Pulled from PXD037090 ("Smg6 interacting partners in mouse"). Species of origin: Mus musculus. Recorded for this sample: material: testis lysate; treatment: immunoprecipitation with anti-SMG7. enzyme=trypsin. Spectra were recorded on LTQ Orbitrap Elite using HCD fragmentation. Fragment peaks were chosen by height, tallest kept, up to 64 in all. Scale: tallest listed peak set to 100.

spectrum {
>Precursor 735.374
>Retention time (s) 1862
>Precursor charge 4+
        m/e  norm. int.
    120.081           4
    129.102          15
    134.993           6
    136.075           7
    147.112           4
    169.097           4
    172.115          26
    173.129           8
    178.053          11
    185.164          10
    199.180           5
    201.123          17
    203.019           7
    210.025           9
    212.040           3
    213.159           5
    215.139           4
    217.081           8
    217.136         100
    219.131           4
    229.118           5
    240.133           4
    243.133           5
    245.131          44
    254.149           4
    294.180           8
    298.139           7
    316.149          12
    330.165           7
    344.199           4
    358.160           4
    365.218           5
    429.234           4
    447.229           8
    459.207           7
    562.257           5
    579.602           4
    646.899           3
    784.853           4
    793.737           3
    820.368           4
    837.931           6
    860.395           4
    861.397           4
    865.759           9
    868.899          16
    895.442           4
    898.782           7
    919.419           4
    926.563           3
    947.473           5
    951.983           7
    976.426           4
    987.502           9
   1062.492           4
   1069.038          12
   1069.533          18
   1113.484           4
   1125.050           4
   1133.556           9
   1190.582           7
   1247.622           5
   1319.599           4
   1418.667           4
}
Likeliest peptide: MLVTDLEYALDKKVEQDLW(diox)NHAFK (85%) or something else (15%)
PTMs: dioxidation on W19 | Elemental formula: C133H204N32O41S | Explained intensity: 72% | Backbone bonds with an ion: 17 of 23 | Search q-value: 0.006 | From protein: Nonsense-mediated mRNA decay factor SMG7 (Smg7, Q5RJH6) | Taxon: Mus musculus | Measured neutral mass: 2937.467 Da | Order taken from the database: M1-L2, E15-Q16, L18-H21
Fragment assignments: 217.14 is a2 | 245.13 is b2 | 1069.53 is y17++ M+1 | 201.12 is int(VT) | 129.10 is y1-H2O | 1069.04 is y17++ | 316.15 is int(VTD) | 185.16 is int(LV-CO) | 987.50 is y16++ | 865.76 is y21+++ | 1133.56 is y18++ | 173.13 is int(VT-CO) | 217.08 is int(TD) | 294.18 is y2 | 298.14 is int(VTD-H2O) | 459.21 is int(TDLE) | 136.08 is imm. Y | 898.78 is y22+++ | 951.98 is y15++ | 330.17 is int(TDL) | 837.93 is y13++ | 243.13 is int(LE) | 229.12 is int(DL) | 947.47 is y7 | 365.22 is y3 | 213.16 is int(LV) | 1247.62 is y20++ | 358.16 is int(DLE) | 147.11 is y1 | 1062.49 is y8 | 215.14 is int(LE-CO) | 344.20 is b3 | 1319.60 is y10 | 895.44 is y14++ | 429.23 is int(LVTD) | 1125.05 is y18-NH3++ | 120.08 is imm. F | 1418.67 is y11 | 793.74 is y19+++